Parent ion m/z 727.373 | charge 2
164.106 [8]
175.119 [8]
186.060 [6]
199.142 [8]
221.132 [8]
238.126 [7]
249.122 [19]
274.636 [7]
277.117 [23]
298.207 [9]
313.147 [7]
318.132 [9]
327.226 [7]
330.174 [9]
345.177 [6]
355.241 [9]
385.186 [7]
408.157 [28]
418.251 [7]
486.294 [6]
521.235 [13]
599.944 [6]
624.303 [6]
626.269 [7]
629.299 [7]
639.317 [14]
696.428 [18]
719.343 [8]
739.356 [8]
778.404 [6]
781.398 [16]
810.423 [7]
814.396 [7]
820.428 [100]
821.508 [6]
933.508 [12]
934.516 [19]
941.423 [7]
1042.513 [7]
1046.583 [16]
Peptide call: EFMILPVGASSFR
Conf.: 0.99
Also possible: n/a
Mods: none; Calculated mass: 1452.7435 Da; Intensity explained: 46%; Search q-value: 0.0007; Order not shown by the fragments: E1-F2, P6-V7, G8-F12
What each peak is:
175.119: y1
624.303: y6
820.428: y8
933.508: y9
1046.583: y10
277.117: b2
408.157: b3
521.235: b4
249.122: a2

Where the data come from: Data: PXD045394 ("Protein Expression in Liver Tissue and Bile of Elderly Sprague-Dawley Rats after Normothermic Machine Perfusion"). This one is from Rattus norvegicus. Conditions of this sample: strain: Sprague-Dawley; material: liver tissue. The protease here was trypsin. The data come from impact II.